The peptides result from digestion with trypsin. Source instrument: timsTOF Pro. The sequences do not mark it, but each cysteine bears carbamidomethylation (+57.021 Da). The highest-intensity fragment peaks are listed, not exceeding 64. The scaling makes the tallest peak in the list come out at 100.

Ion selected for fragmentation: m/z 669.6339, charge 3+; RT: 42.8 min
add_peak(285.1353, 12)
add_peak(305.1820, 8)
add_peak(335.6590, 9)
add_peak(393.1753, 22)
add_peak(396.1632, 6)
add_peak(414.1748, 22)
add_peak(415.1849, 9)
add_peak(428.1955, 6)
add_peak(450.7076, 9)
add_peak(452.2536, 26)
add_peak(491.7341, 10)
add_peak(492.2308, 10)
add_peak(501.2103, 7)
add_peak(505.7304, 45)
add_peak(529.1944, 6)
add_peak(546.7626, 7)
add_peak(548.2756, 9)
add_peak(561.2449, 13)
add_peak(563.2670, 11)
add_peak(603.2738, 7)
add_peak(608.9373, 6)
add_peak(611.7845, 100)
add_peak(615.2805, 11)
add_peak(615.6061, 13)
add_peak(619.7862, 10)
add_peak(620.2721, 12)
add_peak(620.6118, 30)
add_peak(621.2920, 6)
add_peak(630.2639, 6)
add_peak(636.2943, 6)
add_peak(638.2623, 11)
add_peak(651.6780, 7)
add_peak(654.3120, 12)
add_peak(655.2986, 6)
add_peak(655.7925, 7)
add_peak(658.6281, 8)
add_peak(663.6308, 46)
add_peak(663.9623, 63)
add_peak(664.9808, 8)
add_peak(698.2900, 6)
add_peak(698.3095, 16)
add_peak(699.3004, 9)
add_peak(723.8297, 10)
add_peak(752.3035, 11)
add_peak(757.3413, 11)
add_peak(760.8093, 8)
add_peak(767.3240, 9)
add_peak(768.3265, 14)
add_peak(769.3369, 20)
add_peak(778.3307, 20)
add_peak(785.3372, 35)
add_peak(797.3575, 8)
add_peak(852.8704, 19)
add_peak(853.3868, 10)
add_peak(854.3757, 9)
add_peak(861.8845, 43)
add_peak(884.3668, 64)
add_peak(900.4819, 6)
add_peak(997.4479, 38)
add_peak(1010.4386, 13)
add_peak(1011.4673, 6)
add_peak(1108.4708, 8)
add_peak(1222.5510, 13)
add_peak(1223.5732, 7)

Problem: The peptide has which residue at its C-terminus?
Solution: That is lysine (K).

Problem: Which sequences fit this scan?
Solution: FHEFHSPQLDDSDFSAK (firm, 99%)

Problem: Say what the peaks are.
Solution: 305.18: y3; 452.25: y4; 654.31: y6; 769.34: y7; 884.37: y8; 997.45: y9; 563.27: y10++; 1222.55: y11; 611.78: y11++; 655.30: y12++; 723.83: y13++; 797.36: y14++; 861.88: y15++; 620.61: y16+++; 285.14: b2; 414.17: b3; 561.24: b4; 698.31: b5; 785.34: b6; 393.18: b6++; 1010.44: b8; 505.73: b8++; 619.79: b10++; 778.33: b13++; 636.29: y6-H2O; 752.30: y7-NH3; 1108.47: y10-NH3; 603.27: y11-NH3++; 852.87: y15-H2O++; 853.39: y15-NH3++; 396.16: b3-H2O; 767.32: b6-H2O; 757.34: a6; 663.63: precursor-H2O+++; 663.96: precursor-NH3+++; 501.21: internal EFHS